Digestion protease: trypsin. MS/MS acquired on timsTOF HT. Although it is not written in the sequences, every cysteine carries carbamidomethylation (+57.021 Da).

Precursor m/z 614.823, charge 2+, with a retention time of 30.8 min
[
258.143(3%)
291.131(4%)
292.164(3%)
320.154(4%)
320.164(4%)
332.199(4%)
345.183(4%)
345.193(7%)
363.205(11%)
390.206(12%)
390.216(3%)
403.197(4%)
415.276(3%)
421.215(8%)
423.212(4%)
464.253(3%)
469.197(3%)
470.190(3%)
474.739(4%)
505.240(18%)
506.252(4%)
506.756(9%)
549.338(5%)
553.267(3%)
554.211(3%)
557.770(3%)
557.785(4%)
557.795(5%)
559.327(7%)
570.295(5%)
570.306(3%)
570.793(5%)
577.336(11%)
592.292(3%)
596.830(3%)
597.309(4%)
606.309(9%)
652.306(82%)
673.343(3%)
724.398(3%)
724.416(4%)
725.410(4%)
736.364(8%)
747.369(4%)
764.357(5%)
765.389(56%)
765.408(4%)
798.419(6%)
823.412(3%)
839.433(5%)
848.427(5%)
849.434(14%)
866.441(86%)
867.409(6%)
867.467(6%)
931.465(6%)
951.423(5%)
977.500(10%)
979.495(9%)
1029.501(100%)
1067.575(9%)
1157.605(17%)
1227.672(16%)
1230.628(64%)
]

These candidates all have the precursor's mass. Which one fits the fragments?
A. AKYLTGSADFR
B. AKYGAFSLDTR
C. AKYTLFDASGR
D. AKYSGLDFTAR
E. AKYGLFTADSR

C: AKYTLFDASGR.

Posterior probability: 0.99
Ions assigned: int KY (292.16) | b3-H2O (345.19) | b3 (363.21) | y4 (390.21) | b4 (464.25) | y5 (505.24) | y9-H2O 2+ (506.25) | a5 (549.34) | b5-H2O (559.33) | y10-H2O 2+ (570.30) | y10-NH3 2+ (570.79) | b5 (577.34) | prec-NH3 2+ (606.31) | y6 (652.31) | b6 (724.40) | y7-H2O (747.37) | y7 (765.39) | b7 (839.43) | y8-H2O (848.43) | y8 (866.44) | b9-H2O (979.50) | y9 (1029.50) | y10 (1157.61)